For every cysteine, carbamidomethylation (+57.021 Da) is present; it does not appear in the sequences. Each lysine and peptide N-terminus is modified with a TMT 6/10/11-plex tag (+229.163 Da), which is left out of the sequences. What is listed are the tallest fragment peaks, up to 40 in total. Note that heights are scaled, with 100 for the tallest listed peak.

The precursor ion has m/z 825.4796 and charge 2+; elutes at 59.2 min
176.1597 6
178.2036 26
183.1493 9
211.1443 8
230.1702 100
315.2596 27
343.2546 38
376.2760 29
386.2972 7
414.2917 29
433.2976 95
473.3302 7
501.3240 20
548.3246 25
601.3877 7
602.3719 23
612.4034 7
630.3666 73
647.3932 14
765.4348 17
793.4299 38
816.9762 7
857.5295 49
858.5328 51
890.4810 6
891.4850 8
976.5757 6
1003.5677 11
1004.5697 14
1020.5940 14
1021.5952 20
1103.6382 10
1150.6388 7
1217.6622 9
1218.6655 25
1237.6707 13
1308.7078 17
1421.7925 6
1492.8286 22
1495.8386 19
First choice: LASEYPLVDGK
ID confidence: 0.99
Lower-ranked matches: none
Modifications: only the fixed ones
Molecular formula: C70[13C]8H126N14[15N]2O22
Theoretical neutral mass: 1648.9442 Da
Share of listed intensity explained: 80%
Cleavages seen: 10 of 10
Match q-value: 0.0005
Protein: Hydroxymethylglutaryl-CoA synthase, mitochondrial (Hmgcs2, P54869)
Neutral mass: 1648.945 Da
Termini: one end was not made by the enzyme
Order not fixed by the main ion series: none
Ion assignments: 183.1493 = internal-PL-CO, 211.1443 = internal-PL, 230.1702 = cleaved tag, 315.2596 = a1+, 343.2546 = b1+, 376.2760 = y1+, 386.2972 = a2+, 414.2917 = b2+, 433.2976 = y2+, 473.3302 = a3+, 501.3240 = b3+, 548.3246 = y3+, 602.3719 = a4+, 630.3666 = b4+, 647.3932 = y4+, 765.4348 = a5+, 793.4299 = b5+, 857.5295 = y6+, 858.5328 = y6+ isotope, 890.4810 = b6+, 1003.5677 = b7+, 1004.5697 = b7+ isotope, 1020.5940 = y7+, 1217.6622 = b9+, 1218.6655 = y9-H2O+

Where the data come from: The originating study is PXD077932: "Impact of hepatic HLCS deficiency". Sample species: Mus musculus. Sample details: run type: fraction series; material: liver; genotype: Hlcs floxed; time: 24 h fasted; tmt mix: eGFP-injected control and iCre-injected Hlcs liver knockout; fraction: 4. The enzyme used for digestion was trypsin. MS2 spectra: HCD, acquired on Orbitrap Fusion Lumos.